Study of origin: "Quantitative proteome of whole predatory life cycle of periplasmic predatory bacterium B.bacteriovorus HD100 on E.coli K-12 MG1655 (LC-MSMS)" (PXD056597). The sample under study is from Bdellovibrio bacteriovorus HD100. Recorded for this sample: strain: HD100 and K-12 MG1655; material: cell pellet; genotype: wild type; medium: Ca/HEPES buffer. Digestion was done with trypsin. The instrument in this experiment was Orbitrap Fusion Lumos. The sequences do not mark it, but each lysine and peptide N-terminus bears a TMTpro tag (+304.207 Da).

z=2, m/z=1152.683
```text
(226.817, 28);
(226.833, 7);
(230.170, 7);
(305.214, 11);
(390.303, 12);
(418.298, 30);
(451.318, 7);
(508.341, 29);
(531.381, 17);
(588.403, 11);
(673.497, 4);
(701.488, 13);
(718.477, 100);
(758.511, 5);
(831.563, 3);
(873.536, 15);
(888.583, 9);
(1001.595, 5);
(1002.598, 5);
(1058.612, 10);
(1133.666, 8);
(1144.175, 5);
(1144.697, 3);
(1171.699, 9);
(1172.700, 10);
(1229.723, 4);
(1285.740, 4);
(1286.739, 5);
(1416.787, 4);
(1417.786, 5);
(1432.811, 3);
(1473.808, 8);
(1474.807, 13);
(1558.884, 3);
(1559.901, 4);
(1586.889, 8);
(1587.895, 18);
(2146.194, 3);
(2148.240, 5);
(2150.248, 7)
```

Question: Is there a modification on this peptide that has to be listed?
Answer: No, none.

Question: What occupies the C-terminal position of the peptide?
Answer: Lysine, written K.

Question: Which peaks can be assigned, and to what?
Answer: 305.214 [tag ion], 390.303 [a1+], 418.298 [b1+], 451.318 [y1+], 508.341 [y2+], 531.381 [b2+], 588.403 [b3+], 673.497 [a4+], 701.488 [b4+], 718.477 [y4+], 758.511 [b5+], 831.563 [y5+], 873.536 [b6+], 888.583 [y6+], 1001.595 [b7+], 1002.598 [y7-NH3+], 1058.612 [b8+], 1133.666 [y9+], 1144.175 [p-NH3++], 1171.699 [b9+], 1172.700 [b9+ isotope], 1229.723 [y10-NH3+], 1285.740 [b11+], 1286.739 [y11-NH3+], 1416.787 [b12+], 1417.786 [b12+ isotope], 1473.808 [b13+], 1474.807 [b13+ isotope], 1558.884 [a14+], 1586.889 [b14+]

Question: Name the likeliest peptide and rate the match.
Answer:
- ILGLGDQGIGGMGIPIGK [99%]

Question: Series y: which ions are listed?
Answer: y1, y2, y4, y5, y6 and y9.

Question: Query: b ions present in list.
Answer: b1, b2, b3, b4, b5, b6, b7, b8, b9, b11, b12, b13 and b14.